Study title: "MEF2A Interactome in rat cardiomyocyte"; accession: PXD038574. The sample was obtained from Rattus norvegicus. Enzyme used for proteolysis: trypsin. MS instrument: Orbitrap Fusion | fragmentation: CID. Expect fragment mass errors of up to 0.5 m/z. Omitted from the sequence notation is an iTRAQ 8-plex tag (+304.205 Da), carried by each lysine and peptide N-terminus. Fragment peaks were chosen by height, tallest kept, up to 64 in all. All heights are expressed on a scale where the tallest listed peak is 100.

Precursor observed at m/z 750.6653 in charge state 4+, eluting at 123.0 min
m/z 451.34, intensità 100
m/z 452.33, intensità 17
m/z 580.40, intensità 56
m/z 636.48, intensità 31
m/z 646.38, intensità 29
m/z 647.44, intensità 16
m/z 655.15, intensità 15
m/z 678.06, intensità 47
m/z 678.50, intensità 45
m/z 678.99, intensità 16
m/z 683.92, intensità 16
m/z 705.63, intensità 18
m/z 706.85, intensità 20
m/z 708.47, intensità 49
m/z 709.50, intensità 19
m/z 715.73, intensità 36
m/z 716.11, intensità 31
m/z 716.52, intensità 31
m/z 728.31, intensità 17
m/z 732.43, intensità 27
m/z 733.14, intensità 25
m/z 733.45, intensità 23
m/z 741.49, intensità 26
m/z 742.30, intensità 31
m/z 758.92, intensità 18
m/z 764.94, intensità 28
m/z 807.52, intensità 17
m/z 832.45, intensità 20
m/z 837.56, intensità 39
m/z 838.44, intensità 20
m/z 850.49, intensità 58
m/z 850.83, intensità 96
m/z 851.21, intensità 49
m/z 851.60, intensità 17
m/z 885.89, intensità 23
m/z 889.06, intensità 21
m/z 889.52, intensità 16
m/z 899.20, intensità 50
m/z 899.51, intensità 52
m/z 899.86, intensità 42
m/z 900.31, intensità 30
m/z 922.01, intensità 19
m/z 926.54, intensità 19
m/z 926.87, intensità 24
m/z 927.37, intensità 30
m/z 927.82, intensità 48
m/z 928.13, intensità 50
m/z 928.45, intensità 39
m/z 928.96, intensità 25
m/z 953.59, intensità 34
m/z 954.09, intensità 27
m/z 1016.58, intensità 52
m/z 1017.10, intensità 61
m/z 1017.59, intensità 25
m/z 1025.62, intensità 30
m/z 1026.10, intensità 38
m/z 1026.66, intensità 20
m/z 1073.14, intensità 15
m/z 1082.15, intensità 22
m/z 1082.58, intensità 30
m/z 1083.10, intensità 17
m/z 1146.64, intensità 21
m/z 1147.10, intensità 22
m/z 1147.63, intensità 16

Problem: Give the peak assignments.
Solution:
451.34	y1
452.33	y1 13C
580.40	y2
708.47	y3
709.50	y3 13C
832.45	b9(2+)
837.56	y4
838.44	y4 13C
953.59	b11(2+)
1025.62	b13(2+)
1082.15	b14(2+)
1146.64	b15(2+)

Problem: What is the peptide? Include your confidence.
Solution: VKLEQQVDDLEGSLEQEK - 99%

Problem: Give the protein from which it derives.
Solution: Myosin-6 (Myh6, P02563), residues 1026 to 1043; number of other genes with the same peptide: 4.

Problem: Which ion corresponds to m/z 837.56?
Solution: m/z 837.56 = y4; the last 4 residues (EQEK), charge 1+.

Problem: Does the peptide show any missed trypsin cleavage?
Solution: Missed cleavage count: 1; located after K2.

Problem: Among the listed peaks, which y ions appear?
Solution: y1, y2, y3 and y4.